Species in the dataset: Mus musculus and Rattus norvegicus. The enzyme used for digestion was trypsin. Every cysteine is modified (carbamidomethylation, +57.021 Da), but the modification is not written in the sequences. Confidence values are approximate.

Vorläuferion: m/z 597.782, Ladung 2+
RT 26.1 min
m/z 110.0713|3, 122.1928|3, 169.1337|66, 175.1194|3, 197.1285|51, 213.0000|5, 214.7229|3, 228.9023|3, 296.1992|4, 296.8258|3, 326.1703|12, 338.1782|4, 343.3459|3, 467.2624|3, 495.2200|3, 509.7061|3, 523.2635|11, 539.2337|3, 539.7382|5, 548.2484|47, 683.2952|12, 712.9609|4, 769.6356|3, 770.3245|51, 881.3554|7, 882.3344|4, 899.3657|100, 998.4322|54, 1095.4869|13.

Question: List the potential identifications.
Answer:
* VPVESCGQYR (confident)

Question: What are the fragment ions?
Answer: 169.1337 (a2); 175.1194 (y1); 197.1285 (b2); 296.1992 (b3); 326.1703 (int(PVE)); 338.1782 (y2); 523.2635 (y4); 539.7382 (y9-NH3(2+)); 548.2484 (y9(2+)); 683.2952 (y5); 770.3245 (y6); 881.3554 (y7-H2O); 882.3344 (y7-NH3); 899.3657 (y7); 998.4322 (y8); 1095.4869 (y9)

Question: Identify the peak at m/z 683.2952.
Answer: The peak at m/z 683.2952 is y5: the last 5 residues (CGQYR), charge 1+.